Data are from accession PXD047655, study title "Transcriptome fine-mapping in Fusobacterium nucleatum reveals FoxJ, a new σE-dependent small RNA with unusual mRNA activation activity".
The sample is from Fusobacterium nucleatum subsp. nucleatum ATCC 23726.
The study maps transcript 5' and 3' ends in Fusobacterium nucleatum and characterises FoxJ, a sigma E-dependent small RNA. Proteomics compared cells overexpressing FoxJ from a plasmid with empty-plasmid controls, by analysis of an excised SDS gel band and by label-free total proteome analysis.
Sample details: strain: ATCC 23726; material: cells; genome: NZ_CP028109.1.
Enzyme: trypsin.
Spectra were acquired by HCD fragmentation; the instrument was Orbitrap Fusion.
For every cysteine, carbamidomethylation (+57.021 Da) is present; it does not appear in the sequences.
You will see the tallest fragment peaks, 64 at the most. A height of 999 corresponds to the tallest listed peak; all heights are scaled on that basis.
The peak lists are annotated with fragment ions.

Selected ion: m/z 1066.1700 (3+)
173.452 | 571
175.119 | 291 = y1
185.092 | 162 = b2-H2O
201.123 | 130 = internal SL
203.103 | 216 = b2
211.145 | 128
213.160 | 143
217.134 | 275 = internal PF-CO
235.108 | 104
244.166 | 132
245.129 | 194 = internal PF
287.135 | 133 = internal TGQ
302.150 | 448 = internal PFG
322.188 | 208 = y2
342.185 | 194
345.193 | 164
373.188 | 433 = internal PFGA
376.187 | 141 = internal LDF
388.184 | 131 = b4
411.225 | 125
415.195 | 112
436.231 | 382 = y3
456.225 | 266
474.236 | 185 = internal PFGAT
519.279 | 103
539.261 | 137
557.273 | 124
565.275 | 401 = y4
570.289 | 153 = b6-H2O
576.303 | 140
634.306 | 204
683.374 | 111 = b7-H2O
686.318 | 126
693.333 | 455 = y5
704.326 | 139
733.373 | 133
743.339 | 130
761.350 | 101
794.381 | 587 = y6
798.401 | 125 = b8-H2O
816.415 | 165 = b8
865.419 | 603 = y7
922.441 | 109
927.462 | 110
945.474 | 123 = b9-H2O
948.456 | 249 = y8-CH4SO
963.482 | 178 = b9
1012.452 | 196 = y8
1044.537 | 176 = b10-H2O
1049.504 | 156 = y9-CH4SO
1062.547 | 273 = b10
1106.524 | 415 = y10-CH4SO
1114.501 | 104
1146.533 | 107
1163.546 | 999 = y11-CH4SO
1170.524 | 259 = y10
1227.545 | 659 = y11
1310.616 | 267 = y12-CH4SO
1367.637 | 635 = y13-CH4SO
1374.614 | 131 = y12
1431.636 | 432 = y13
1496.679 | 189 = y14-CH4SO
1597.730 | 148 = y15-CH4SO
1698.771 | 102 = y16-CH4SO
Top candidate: TTGQSLLDFVPFGATTEGFGGTM[Oxidation]ATQENFR [99%]
PTMs: oxidation on M23
Elemental formula: C140H210N36O48S
Cleavages seen: 17 of 29
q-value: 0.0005
From protein: Lysine 5,6-aminomutase alpha subunit (FN1863, Q8RHX7)
Protein positions: 185-214
Species: Fusobacterium nucleatum
Measured neutral mass: 3195.488 Da
Residues whose order the peaks leave open: G3-Q4, S5-D8, P11-E17, G21-T22